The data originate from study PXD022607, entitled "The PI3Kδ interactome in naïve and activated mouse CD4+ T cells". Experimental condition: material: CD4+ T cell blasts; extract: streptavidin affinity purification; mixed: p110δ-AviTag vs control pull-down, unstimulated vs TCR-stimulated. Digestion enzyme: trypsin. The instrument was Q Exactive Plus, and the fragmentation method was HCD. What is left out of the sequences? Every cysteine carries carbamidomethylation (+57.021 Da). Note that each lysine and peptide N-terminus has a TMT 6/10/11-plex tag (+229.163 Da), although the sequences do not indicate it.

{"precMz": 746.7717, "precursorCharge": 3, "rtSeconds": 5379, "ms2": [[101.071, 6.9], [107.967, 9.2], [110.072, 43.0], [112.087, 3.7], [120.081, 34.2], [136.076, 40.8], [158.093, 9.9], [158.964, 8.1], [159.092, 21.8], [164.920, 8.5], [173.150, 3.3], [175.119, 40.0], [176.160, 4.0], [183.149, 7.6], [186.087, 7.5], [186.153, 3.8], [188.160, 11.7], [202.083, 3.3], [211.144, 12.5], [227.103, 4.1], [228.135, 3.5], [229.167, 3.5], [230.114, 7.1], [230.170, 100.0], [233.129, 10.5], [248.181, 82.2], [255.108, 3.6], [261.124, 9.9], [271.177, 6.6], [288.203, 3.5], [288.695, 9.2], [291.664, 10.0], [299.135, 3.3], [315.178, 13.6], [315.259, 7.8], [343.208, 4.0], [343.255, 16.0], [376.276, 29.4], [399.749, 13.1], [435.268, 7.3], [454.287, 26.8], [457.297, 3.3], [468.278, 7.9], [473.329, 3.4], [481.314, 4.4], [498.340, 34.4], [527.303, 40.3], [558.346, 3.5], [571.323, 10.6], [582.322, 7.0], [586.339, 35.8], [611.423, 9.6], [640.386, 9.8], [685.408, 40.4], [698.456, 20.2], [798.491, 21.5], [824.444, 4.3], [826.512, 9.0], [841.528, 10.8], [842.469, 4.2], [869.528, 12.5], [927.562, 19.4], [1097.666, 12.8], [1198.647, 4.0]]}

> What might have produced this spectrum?
1. LQDVLASNAGLTQSIPILR	0.99

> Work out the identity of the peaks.
* 101.071 = imm. Q
* 112.087 = imm. R-NH3
* 158.093 = y1-NH3
* 175.119 = y1
* 230.170 = tag ion
* 271.177 = y2-NH3
* 288.203 = y2
* 315.259 = a1
* 343.255 = b1
* 454.287 = b2-NH3
* 481.314 = y4-NH3
* 498.340 = y4
* 558.346 = a3
* 586.339 = b3
* 611.423 = y5
* 685.408 = b4
* 698.456 = y6
* 798.491 = b5
* 826.512 = y7
* 869.528 = b6
* 927.562 = y8
* 1097.666 = y10

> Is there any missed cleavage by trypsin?
Count: 0.

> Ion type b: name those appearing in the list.
b1, b3, b4, b5 and b6.